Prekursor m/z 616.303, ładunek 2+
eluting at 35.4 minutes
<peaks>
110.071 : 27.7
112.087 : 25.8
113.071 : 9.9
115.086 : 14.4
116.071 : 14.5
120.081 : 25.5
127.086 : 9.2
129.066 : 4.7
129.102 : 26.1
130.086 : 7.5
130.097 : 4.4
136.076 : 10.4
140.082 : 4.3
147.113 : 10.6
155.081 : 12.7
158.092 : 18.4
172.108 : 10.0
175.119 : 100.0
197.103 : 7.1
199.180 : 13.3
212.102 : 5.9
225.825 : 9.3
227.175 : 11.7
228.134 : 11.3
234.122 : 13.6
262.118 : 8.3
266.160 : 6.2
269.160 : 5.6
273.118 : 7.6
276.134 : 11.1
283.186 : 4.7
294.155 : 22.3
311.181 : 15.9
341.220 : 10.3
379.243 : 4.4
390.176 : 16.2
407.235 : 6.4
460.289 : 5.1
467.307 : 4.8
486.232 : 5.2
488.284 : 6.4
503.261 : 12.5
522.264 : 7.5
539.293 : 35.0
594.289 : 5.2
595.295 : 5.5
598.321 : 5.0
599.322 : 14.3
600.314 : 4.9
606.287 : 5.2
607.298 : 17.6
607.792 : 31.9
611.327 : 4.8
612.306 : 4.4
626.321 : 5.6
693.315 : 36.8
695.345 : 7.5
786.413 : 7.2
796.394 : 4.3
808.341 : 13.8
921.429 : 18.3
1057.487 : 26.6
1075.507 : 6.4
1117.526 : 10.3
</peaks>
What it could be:
1) PGRLDSSTQDR (99%)
Formula: C48H82N18O20
Calculated monoisotopic mass: 1230.5953 Da
Backbone bonds with an ion: 6 of 10
Protein's organism: Homo sapiens
Neutral mass: 1230.591 Da
Cleavage: one end was not made by the enzyme
Labelled peaks: y1+ +R (175.119), y5+ (606.287), y6+ +S (693.315), y7+ +D (808.341), y8+ +L (921.429), b2+ +PG (155.081), b3+ +R (311.181), b5+ +LD (539.293), b6+ +S (626.321), b10+ (1057.487), y1-NH3+ (158.092), y2-NH3+ (273.118), y10-NH3+ (1117.526), b3-NH3+ (294.155), b4-NH3+ (407.235), b5-NH3+ (522.264), b7-H2O+ (695.345), b8-H2O+ (796.394), a2+ (127.086), a3+ (283.186), parent-H2O++ (607.298), parent-NH3++ (607.792), R-NH3 immonium (112.087)

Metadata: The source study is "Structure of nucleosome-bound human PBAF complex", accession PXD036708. The analysed material came from Homo sapiens. Sample details: strain: Expi293F; material: purified recombinant PBAF complex bound to acetylated nucleosome; treatment: DSS cross-linking with ADP-BeF3. Digestion: trypsin. Spectra from Q Exactive, fragmentation method HCD.